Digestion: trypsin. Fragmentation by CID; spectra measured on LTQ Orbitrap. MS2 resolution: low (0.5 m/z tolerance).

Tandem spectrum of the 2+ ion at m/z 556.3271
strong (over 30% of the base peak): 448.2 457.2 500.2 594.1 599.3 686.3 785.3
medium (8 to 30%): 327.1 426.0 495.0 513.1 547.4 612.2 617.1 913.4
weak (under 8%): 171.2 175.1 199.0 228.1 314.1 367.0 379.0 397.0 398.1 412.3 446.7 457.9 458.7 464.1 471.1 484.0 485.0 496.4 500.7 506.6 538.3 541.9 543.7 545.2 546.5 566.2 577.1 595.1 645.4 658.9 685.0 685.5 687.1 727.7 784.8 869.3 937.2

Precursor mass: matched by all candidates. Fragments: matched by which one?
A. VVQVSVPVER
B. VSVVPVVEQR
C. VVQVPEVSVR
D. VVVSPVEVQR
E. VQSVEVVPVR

Option: A; peptide: VVQVSVPVER.

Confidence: 0.99
Fragment assignments: a_2 = 171.2 | b_2 = 199.0 | b_3 = 327.1 | b_4 = 426.0 | y_8-H2O(2+) = 448.2 | y_8(2+) = 457.2 | b_5-H2O = 495.0 | y_4 = 500.2 | y_9(2+) = 506.6 | b_5 = 513.1 | prec-H2O(2+) = 547.4 | y_5 = 599.3 | b_6 = 612.2 | y_6 = 686.3 | y_7 = 785.3 | y_8 = 913.4